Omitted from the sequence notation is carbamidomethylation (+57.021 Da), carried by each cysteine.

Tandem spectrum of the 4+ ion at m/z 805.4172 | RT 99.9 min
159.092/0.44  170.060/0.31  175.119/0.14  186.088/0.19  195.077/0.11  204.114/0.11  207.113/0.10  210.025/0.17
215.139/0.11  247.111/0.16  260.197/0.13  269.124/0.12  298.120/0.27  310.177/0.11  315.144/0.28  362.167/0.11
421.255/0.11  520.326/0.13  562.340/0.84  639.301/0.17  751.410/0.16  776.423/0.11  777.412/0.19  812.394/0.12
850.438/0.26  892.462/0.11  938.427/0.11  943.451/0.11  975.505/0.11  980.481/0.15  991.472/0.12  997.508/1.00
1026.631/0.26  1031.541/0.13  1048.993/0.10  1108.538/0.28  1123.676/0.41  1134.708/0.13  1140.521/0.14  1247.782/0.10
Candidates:
#1 NPGNFGDKNTLICHVSGFHPPDISIQLLK (prob. 60%)
Assignments: 562.340: y10++ | 1123.676: y10+ | 1026.631: y9+ | 260.197: y2+ | 269.124: b3+ | 195.077: b2-NH3+ | 776.423: y14++

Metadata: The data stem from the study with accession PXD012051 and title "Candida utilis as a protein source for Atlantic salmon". Source species: Salmo salar. The proteins underwent trypsin digestion. Spectra from Q Exactive.